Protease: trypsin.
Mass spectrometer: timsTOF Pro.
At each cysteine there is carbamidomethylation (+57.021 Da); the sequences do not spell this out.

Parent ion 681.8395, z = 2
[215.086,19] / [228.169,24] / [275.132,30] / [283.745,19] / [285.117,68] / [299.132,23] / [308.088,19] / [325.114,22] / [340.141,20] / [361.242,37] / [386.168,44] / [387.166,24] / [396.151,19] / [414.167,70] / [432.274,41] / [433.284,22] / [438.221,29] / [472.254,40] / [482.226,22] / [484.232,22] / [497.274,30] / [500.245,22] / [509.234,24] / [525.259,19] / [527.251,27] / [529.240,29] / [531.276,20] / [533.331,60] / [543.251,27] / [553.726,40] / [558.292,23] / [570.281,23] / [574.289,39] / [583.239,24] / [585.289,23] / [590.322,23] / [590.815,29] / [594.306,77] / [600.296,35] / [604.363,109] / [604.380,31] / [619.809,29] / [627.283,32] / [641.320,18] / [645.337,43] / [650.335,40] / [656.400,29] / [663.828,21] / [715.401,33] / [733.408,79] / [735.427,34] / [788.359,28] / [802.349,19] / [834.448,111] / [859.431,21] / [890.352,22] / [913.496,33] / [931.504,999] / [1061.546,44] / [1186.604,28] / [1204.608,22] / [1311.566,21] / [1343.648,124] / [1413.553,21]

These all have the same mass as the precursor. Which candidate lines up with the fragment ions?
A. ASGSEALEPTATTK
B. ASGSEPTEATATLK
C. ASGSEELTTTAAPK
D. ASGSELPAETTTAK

(B)
b and y ions matched to peaks: 3 for A, 9 for B, 3 for C and 4 for D.

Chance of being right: 0.99
Peak labels: 931.504 (y9) | 834.448 (y8) | 604.363 (y6) | 733.408 (y7) | 414.167 (b5-H2O) | 285.117 (b4-H2O) | 533.331 (y5) | 432.274 (y4) | 574.289 (y11²⁺) | 361.242 (y3) | 913.496 (y9-H2O) | 715.401 (y7-H2O) | 1186.604 (y12-H2O) | 1204.608 (y12)